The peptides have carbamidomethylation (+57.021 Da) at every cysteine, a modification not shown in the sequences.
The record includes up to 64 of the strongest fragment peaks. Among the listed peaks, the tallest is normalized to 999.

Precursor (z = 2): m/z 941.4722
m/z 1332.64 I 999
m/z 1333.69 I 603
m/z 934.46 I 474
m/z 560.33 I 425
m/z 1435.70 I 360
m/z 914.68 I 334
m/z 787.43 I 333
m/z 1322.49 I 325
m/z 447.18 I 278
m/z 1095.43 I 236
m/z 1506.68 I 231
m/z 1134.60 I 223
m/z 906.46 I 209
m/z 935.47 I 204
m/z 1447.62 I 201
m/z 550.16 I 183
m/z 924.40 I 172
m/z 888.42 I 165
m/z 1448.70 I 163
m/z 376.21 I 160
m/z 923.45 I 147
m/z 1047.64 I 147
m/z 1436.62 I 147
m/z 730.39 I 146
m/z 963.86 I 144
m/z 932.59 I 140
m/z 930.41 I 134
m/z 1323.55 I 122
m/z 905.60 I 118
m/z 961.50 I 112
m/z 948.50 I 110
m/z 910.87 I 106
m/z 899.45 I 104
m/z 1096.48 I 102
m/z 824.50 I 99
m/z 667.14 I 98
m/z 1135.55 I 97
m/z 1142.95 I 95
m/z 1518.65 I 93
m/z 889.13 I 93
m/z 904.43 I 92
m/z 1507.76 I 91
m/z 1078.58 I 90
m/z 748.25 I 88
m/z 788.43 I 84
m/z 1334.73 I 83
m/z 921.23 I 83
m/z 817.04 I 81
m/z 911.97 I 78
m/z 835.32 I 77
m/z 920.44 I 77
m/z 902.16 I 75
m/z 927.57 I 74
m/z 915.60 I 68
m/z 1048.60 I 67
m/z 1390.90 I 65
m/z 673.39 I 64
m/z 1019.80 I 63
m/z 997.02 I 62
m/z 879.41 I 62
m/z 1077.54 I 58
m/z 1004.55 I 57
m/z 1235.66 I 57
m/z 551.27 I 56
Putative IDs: {"AYEADPTSIFGGIIASNR": "confident"}
Modified residues: none; Formula: C83H128N22O28; Calculated mass: 1880.9268 Da; Mass error: +1.6 ppm; Intensity explained: 72%; Bond coverage: 14 of 17; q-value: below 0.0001; Neutral mass: 1880.930 Da
Peak assignments:
mz,ion
376.21,y3
447.18,y4
560.33,y5
673.39,y6
730.39,y7
787.43,y8
934.46,y9
1047.64,y10
1134.60,y11
1235.66,y12
1332.64,y13
1447.62,y14
1518.65,y15
824.50,y16 2+
550.16,b5
748.25,b7
835.32,b8
948.50,b9
1095.43,b10
1322.49,b13
1435.70,b14
1506.68,b15
930.41,b9-H2O
1077.54,b10-H2O
920.44,a9
932.59,p-H2O 2+
551.27,b5 iso1
788.43,y8 iso1
935.47,y9 iso1
1048.60,y10 iso1
1096.48,b10 iso1
1135.55,y11 iso1
1323.55,b13 iso1
1333.69,y13 iso1
1436.62,b14 iso1
1448.70,y14 iso1
1507.76,b15 iso1

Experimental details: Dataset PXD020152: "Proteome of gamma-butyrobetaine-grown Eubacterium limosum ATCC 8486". Sample: Eubacterium limosum. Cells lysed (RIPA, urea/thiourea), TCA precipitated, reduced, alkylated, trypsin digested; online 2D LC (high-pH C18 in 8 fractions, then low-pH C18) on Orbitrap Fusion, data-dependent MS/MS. The sample: strain: ATCC 8486; genome: CP019962.1; material: cells; treatment: gamma-butyrobetaine as growth substrate; dose: 50 mM; medium: defined anaerobic low salt medium. The sample was digested using trypsin. The experiment used Orbitrap Fusion as its mass spectrometer. Fragment masses are of low resolution, good to about 0.5 m/z.